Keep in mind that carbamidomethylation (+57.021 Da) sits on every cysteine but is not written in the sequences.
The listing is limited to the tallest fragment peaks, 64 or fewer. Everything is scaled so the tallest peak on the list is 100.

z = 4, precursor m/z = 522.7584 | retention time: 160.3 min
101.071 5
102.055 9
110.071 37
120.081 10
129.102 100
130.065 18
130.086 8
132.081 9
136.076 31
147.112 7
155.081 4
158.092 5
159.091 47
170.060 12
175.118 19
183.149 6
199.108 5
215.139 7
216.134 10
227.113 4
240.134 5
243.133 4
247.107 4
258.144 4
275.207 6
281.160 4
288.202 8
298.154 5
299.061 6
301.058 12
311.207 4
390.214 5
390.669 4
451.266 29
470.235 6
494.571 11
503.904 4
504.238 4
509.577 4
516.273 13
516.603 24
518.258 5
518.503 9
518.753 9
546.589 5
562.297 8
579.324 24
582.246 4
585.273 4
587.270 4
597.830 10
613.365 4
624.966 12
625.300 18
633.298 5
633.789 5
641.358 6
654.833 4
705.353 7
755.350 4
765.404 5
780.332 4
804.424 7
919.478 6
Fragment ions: immonium Q = 101.071 | immonium E = 102.055 | immonium H = 110.071 | immonium Y = 136.076 | internal PG = 155.081 | y1-NH3+ = 158.092 | immonium W = 159.091 | y1+ = 175.118 | b2-NH3+ = 199.108 | internal LE-CO = 215.139 | b2+ = 216.134 | internal EK-H2O = 240.134 | internal LE = 243.133 | internal EK = 258.144 | y2+ = 288.202 | b3-H2O+ = 311.207 | y3+ = 451.266 | b13+++ = 503.904 | b13+++ isotope = 504.238 | p-H2O++++ = 518.258 | p-NH3++++ = 518.503 | b9-H2O++ = 518.753 | b14+++ = 546.589 | y4-NH3+ = 562.297 | y4+ = 579.324 | b10++ = 585.273 | y14+++ = 587.270 | y15+++ = 624.966 | y15+++ isotope = 625.300 | b13++ = 755.350 | y5+ = 765.404 | y7+ = 919.478
Top candidate: SKLESDHEKDPGWQYLR, secure
Calculated mass: 2087.0072 Da; Cleavages seen: 8 of 16; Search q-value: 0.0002; Neutral mass: 2087.004 Da; Order taken from the database: S1-K2, E4-D10, P11-G12

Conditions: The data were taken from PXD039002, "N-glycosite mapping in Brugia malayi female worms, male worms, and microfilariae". Species of origin: Brugia malayi. The sample: material: whole worms; time: adult male; treatment: PNGase F deglycosylation in 18O water; extract: total tryptic peptides (no enrichment). Digestion of the proteins employed trypsin. For these measurements the instrument was Q Exactive.